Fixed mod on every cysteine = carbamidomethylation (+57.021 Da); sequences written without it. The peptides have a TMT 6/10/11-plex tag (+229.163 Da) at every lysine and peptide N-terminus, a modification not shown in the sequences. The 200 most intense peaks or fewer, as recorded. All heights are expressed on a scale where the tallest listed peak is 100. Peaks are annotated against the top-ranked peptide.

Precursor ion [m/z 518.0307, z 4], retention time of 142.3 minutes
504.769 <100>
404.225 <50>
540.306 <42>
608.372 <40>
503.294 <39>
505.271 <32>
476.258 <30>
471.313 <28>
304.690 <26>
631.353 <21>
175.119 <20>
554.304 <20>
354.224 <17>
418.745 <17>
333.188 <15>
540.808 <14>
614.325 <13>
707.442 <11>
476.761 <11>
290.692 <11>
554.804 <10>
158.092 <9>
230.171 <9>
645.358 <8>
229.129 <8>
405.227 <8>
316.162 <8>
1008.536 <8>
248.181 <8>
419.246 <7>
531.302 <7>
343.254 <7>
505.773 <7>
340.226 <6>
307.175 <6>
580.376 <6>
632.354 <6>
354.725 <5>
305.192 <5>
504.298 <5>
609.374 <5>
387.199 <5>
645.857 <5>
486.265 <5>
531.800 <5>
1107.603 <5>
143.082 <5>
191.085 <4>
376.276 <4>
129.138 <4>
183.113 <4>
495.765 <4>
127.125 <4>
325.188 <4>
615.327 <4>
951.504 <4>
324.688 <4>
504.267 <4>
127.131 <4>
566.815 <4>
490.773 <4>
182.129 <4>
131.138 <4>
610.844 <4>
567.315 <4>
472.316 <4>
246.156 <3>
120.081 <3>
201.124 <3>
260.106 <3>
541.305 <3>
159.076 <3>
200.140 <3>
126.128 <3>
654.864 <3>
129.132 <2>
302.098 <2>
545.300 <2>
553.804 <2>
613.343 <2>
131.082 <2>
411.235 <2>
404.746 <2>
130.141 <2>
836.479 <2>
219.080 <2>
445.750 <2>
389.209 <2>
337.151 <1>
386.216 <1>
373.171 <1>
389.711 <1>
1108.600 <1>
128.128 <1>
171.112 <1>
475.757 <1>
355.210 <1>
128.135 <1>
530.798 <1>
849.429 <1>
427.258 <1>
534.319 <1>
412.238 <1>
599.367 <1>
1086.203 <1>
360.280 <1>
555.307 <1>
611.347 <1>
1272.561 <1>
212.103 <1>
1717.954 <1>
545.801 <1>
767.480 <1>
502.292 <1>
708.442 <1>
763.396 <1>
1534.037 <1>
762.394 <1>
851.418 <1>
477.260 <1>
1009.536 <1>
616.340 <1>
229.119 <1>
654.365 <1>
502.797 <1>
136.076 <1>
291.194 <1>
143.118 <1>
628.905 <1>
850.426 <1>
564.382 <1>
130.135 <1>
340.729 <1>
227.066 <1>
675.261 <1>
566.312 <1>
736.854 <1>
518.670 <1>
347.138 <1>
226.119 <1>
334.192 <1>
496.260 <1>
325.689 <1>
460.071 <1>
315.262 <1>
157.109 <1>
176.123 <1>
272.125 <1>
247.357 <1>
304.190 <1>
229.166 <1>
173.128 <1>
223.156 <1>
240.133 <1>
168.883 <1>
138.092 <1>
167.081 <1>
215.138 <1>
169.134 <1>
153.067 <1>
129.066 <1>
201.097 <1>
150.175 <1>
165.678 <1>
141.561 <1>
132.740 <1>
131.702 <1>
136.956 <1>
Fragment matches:
y1+	175.119
y2+	246.156
y3+	333.188
y4+	404.225
y5+	503.294
y6+	631.353
y7+	762.394
y8+	849.429
b1+	343.254
b2+	471.313
b3+	608.372
b3++	304.690
b4+	707.442
b4++	354.224
b5+	836.479
b5++	418.745
b6+	951.504
b6++	476.258
b7+	1008.536
b7++	504.769
b8+	1107.603
b8++	554.304
b9++	610.844
b10++	654.365
y1-H2O+	157.109
y1-NH3+	158.092
y2-NH3+	229.129
y3-NH3+	316.162
y4-H2O+	386.216
y4-NH3+	387.199
y5-NH3+	486.265
y6-H2O+	613.343
y6-NH3+	614.325
y6-H2O++	307.175
b7-H2O++	495.765
b7-NH3++	496.260
b8-H2O++	545.300
b10-H2O++	645.358
a1+	315.262
a3+	580.376
int(AS-CO)	131.082
int(VA-CO)	143.118
int(AS)	159.076
int(VA)	171.112
int(LS-CO)	173.128
int(LS-H2O)	183.113
int(SM-CO)	191.085
int(LS)	201.124
int(SM)	219.080
int(VE)	229.119
int(MQ)	260.106
int(DGV)	272.125
int(EDG)	302.098
int(SMQ)	347.138
whole tag	230.171
reporter ion	126.128
reporter ion	127.125
reporter ion	127.131
reporter ion	128.128
reporter ion	128.135
reporter ion	129.132
reporter ion	129.138
reporter ion	130.135
reporter ion	130.141
reporter ion	131.138
y1+ isotope	176.123
b3++ isotope	305.192
y3+ isotope	334.192
b4++ isotope	354.725
y4+ isotope	405.227
b5++ isotope	419.246
b2+ isotope	472.316
b6++ isotope	476.761
b6++ 2nd isotope	477.260
y5+ isotope	504.298
b7++ isotope	505.271
b7++ 2nd isotope	505.773
b8-H2O++ isotope	545.801
b8++ isotope	554.804
b8++ 2nd isotope	555.307
b3+ isotope	609.374
b9++ isotope	611.347
y6-NH3+ isotope	615.327
y6+ isotope	632.354
b10-H2O++ isotope	645.857
b4+ isotope	708.442
y8+ isotope	850.426
b7+ isotope	1009.536
b8+ isotope	1108.600
Best candidate: LQHVEDGVLSMQVASAR
Estimated probability: 0.99
Modified residues: only the fixed ones | Molecular formula: C85[13C]4H150N25[15N]O28S | Mass error: -0.1 ppm | Matched intensity: 79% | From protein: Cytoskeleton-associated protein 4 (CKAP4, Q07065) | Species: Homo sapiens | Order not shown by the fragments: none

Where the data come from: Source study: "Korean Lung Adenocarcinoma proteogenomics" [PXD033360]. The sample was obtained from Homo sapiens. Enzyme: trypsin. Acquisition: HCD on Q Exactive.